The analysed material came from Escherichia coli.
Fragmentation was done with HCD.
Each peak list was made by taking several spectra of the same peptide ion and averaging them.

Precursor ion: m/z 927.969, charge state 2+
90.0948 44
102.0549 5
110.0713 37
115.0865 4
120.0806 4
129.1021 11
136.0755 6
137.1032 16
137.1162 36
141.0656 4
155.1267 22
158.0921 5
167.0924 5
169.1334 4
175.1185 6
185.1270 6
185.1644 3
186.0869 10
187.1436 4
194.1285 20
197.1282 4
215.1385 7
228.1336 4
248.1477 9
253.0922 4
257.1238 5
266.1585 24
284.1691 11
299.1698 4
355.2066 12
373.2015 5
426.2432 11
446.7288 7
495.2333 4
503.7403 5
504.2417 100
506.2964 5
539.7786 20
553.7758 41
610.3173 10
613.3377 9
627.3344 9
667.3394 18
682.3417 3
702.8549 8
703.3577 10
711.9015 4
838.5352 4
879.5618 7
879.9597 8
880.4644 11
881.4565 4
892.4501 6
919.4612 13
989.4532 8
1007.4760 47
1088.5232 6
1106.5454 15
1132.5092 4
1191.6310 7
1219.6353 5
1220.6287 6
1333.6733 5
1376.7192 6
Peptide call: SR[Carbamidomethyl]TH[Carbamidomethyl]LT[Carbamidomethyl]EDVINAAEK
Confidence in the match: 40%
Runners-up: [Carbamidomethyl]-SR[Carbamidomethyl]THLT[Carbamidomethyl]EDVINAAEK - 10%
Fragment ions, taking the likeliest candidate:
  102.0549 E immonium
  110.0713 H immonium
  129.1021 y1-H2O+
  627.3344 y6-H2O+
  919.4612 prec-NH3++